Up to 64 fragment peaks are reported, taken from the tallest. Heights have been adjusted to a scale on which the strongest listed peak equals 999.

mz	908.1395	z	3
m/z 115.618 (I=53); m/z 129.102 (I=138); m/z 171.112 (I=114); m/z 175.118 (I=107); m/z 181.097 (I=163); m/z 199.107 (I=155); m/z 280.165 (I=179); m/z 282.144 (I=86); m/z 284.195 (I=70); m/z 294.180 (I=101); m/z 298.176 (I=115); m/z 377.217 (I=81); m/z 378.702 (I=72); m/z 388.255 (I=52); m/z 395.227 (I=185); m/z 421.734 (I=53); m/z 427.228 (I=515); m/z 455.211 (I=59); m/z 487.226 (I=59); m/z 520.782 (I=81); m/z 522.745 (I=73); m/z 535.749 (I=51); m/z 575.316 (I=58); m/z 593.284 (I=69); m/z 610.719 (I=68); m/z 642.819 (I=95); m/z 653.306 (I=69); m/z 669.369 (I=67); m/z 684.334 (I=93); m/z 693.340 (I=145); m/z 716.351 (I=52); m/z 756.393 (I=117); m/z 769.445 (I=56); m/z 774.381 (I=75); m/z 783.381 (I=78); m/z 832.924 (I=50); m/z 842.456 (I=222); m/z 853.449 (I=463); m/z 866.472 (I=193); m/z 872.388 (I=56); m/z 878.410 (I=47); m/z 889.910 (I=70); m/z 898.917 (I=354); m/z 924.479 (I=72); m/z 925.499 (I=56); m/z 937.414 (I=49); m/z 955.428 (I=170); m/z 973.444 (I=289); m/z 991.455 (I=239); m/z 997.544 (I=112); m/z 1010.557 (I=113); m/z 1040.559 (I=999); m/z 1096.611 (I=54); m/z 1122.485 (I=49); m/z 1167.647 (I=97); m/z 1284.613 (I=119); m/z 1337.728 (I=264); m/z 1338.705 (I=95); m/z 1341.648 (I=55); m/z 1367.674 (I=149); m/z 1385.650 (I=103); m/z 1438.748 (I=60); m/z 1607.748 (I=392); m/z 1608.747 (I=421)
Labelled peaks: y3+ +IQK at 388.26, y7+ at 842.46, y7++ at 421.73, y9+ +PT at 1040.56, y9++ at 520.78, y12+ +PTV at 1337.73, y12++ at 669.37, y16++ at 866.47, b6+ at 716.35, b9+ +SST at 991.46, b11++ +PP at 593.28, b12+ +V at 1284.61, b12++ at 642.82, b13++ +T at 693.34, y1-H2O+ at 129.10, y8-H2O+ at 925.50, b8-H2O+ at 872.39, b9-H2O+ at 973.44, b9-H2O++ at 487.23, b10-H2O++ at 535.75, b13-H2O+ at 1367.67, b13-H2O++ at 684.33, b15-H2O++ at 783.38, b16-H2O++ at 832.92, PVT-H2O internal at 280.17, PPV internal at 294.18, PVT internal at 298.18, TPPV internal at 395.23, PELD internal at 455.21
Leading candidate: EHLQHASSTPPVTPTVPTPELDIQK, 90%
Modifications: none; Calculated mass: 2721.3974 Da; Protein match: LysM domain-containing protein (AXG93_4139s1040, A0A176VRA9); Residues: 167-191; Species: Marchantia polymorpha

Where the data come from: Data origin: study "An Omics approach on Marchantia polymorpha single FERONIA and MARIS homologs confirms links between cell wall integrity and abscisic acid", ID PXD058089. Origin (species): Marchantia polymorpha. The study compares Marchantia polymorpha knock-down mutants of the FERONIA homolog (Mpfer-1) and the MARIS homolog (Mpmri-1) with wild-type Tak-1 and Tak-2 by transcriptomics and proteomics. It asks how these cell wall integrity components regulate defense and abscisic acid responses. Cleavage enzyme: trypsin. Fragmentation was carried out by HCD, with Q Exactive Plus as the instrument.